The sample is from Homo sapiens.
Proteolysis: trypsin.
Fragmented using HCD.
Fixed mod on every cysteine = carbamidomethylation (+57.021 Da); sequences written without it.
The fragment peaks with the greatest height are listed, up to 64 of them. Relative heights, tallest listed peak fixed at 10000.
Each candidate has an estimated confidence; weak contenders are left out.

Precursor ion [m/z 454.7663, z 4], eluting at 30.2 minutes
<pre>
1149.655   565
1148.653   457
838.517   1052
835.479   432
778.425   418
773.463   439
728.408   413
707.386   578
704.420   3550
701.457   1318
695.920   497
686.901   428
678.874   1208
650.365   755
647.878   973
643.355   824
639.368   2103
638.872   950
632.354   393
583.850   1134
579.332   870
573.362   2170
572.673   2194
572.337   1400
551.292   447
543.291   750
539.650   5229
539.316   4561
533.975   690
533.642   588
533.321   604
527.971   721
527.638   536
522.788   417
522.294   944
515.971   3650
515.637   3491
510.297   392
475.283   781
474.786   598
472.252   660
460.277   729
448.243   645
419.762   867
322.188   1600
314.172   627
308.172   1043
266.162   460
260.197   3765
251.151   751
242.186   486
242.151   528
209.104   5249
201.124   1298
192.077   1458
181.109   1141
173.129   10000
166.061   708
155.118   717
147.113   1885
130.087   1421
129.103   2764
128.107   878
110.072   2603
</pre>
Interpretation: TVAHLQTVQHKLAELK (99%)
Mods: none; Formula: C81H138N24O23; Precursor mass error: -0.3 ppm; Matched intensity: 82%; Bond coverage: 13 of 15; Organism: Homo sapiens
Fragment annotation: a2 at 173.129, internal-AH at 209.104, y14+++ iso1 at 539.650, y14+++ at 539.316, y2 at 260.197, y13+++ iso1 at 515.971, y12++ at 704.420, y13+++ at 515.637, y1-H2O at 129.103, imm. H at 110.072, y15+++ iso1 at 572.673, y5 at 573.362, y11-NH3++ at 639.368, y1 at 147.113, internal-AHL at 322.188, y1-NH3 at 130.087, y15+++ at 572.337, y6 at 701.457, b2 at 201.124, internal-AH-CO at 181.109, y10++ at 583.850, y7 at 838.517, internal-VAH at 308.172, y11++ at 647.878, y11-H2O++ at 638.872, y7++ at 419.762, y8-NH3++ at 475.283, b6 at 650.365, internal-HL at 251.151, y4 at 460.277, internal-LAE at 314.172, y9++ at 533.321, y8-H2O++ at 474.786, y10-NH3 at 1149.655, internal-LQ at 242.151, y2-H2O at 242.186, internal-HK at 266.162, b15++ at 835.479, b6-H2O at 632.354